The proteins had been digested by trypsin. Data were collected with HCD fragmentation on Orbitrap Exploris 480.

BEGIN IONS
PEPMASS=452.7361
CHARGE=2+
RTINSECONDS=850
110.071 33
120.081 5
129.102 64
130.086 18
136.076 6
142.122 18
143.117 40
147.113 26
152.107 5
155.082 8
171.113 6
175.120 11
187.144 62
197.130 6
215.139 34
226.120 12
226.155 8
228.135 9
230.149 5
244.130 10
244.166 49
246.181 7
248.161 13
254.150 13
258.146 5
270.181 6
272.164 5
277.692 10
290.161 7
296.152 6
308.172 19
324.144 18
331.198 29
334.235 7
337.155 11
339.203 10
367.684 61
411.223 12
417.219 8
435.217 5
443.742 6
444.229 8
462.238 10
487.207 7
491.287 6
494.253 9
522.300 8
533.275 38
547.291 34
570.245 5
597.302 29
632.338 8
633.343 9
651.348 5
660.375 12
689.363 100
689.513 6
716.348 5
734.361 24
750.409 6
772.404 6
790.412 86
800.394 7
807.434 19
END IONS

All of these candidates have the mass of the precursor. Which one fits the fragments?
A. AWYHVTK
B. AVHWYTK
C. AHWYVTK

The answer is B, AVHWYTK.

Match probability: 0.99
Assigned peaks: {"110.071": "imm H", "129.102": "y1-H2O", "130.086": "y1-NH3", "136.076": "imm Y", "143.117": "a2", "147.113": "y1", "171.113": "b2", "230.149": "y2-H2O", "248.161": "y2", "290.161": "b3-H2O", "308.172": "b3", "367.684": "y5++", "411.223": "y3", "417.219": "y6++", "444.229": "p-NH3++", "487.207": "internal HWY", "494.253": "b4", "597.302": "y4", "716.348": "y5-H2O", "734.361": "y5"}